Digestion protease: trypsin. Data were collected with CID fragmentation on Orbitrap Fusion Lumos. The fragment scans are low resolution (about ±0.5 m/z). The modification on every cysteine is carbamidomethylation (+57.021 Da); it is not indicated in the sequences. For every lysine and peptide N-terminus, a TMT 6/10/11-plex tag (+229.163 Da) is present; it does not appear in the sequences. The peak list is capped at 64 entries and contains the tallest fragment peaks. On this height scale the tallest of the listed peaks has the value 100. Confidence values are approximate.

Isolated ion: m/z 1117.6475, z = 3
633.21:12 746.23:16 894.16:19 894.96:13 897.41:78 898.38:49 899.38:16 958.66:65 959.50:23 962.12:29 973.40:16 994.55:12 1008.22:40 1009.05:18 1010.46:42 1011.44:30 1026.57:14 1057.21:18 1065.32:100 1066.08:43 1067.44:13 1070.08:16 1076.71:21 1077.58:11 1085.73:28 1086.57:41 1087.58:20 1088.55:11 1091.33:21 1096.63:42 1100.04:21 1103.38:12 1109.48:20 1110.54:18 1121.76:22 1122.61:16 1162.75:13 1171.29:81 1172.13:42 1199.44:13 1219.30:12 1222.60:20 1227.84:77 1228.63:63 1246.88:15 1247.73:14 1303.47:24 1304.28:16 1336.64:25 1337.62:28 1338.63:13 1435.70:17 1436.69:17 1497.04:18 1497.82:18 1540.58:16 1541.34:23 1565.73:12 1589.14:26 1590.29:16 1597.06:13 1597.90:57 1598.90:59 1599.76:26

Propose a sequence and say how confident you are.
ENCILNLLTEKEVNIVLPTQSIVPR
Estimated confidence: almost certain

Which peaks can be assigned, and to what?
633.21 → b3
746.23 → b4
894.16 → b11++
897.41 → y8
898.38 → y8 13C
958.66 → b12++
973.40 → b6
1008.22 → b13++
1010.46 → y9
1011.44 → y9 13C
1065.32 → b14++
1076.71 → y17++
1086.57 → b7
1087.58 → b7 13C
1109.48 → y10
1110.54 → y10 13C
1121.76 → b15++
1171.29 → b16++
1199.44 → b8
1222.60 → y11
1227.84 → b17++
1246.88 → y20++
1303.47 → y21++
1336.64 → y12
1435.70 → y13
1436.69 → y13 13C
1497.04 → y24++
1540.58 → b23++
1589.14 → b24++

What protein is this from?
Nitric oxide-associated protein 1 (NOA1, Q8NC60), residues 503 to 527.

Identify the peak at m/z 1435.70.
mz=1435.70; ion=y13; description=the last 13 residues (VNIVLPTQSIVPR), charge 1+

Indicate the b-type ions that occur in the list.
b3, b4, b6, b7, b8, b11, b12, b13, b14, b15, b16, b17, b23 and b24.